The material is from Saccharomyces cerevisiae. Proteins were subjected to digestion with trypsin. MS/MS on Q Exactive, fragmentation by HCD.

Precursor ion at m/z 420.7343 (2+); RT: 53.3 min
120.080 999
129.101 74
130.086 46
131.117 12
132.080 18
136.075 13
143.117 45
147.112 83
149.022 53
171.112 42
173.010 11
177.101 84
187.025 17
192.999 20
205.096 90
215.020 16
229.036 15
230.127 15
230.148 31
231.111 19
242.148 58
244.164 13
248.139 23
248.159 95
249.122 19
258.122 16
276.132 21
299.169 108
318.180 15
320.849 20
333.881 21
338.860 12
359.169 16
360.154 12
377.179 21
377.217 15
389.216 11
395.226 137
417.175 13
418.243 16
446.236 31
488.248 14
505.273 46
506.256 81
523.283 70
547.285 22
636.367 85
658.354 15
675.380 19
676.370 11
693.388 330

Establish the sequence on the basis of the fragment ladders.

The precursor is at m/z 420.7343, its charge is 2+, and its neutral mass is 839.454 Da.

y ladder, starting at 19.018 for water plus a proton, read from the C-terminus:
y1 147.112: +128.094 = K
y2 248.159: +101.047 = T
y3 395.226: +147.067 = F
y4 523.283: +128.057 = Q
y5 636.367: +113.084 = L/I
y6 693.388: +57.021 = G
Intact peptide (MH+) less the final y ion: 147.07 = F

b-ion series, N-terminus onward, starting at 1.007 (a proton):
b2 205.096: +204.089 = a gap consistent with F + G
b3 318.180: +113.084 = L/I
b4 446.236: +128.056 = Q
Delta mass, final b ion to full peptide (MH+ minus water): 376.21 = an unread stretch

This spectrum was matched to FGLQFTK, which has a computed mass of 839.454 Da. The ladders do not distinguish L from I.

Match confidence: near certain
Ions assigned: 120.080 = immonium F | 129.101 = y(1)-H2O | 130.086 = y(1)-NH3 | 143.117 = GL-CO internal | 147.112 = y(1) | 171.112 = GL internal | 177.101 = a(2) | 205.096 = b(2) | 230.148 = y(2)-H2O | 231.111 = FT-H2O internal | 242.148 = LQ internal | 248.139 = QF-CO internal | 248.159 = y(2) | 249.122 = FT internal | 276.132 = QF internal | 299.169 = GLQ internal | 318.180 = b(3) | 359.169 = QFT-H2O internal | 377.179 = QFT internal | 377.217 = y(3)-H2O | 389.216 = LQF internal | 395.226 = y(3) | 418.243 = a(4) | 446.236 = b(4) | 505.273 = y(4)-H2O | 506.256 = y(4)-NH3 | 523.283 = y(4) | 636.367 = y(5) | 675.380 = y(6)-H2O | 693.388 = y(6)